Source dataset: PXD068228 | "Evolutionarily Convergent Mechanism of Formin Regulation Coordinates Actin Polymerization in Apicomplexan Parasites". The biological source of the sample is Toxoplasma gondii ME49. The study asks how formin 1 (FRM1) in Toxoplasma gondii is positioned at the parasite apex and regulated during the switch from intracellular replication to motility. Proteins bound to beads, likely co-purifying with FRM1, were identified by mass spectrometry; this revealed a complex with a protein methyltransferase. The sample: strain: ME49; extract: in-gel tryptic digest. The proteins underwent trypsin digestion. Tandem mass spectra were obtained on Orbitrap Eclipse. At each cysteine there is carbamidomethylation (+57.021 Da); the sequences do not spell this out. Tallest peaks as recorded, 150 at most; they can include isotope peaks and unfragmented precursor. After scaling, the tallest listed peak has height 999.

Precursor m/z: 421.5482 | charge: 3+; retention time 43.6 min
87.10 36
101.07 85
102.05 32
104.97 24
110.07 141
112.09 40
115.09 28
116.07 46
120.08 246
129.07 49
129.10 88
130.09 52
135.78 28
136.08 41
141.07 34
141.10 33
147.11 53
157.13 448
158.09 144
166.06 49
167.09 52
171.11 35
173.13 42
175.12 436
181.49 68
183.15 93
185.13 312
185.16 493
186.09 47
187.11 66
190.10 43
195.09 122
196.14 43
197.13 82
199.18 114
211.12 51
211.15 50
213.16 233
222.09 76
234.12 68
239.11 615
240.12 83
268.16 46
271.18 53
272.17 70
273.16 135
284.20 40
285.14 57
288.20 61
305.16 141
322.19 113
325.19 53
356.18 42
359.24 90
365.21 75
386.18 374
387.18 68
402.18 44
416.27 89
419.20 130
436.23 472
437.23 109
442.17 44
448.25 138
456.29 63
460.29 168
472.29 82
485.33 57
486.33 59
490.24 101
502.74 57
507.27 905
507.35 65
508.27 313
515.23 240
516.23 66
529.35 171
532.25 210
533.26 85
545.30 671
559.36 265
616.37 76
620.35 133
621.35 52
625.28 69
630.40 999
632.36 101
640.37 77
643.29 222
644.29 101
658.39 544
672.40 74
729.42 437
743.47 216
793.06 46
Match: THFEQIANFR 99%
Modifications: none
Calculated mass: 1261.6204 Da
Intensity explained: 39%
Bonds covered: 8 of 9
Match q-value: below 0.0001
Measured neutral mass: 1261.623 Da
Peak annotations: 507.27 y4+; 239.11 b2+; 436.23 y3+; 175.12 y1+; 386.18 b3+; 508.27 y4+ isotope; 120.08 F immonium; 515.23 b4+; 643.29 b5+; 158.09 y1-NH3+; 110.07 H immonium; 305.16 y2-NH3+; 620.35 y5+; 419.20 y3-NH3+; 322.19 y2+; 437.23 y3+ isotope; 644.29 b5+ isotope; 490.24 y4-NH3+; 101.07 Q immonium; 240.12 b2+ isotope; 625.28 b5-H2O+; 387.18 b3+ isotope; 516.23 b4+ isotope; 211.12 a2+; 112.09 R-NH3 immonium; 102.05 E immonium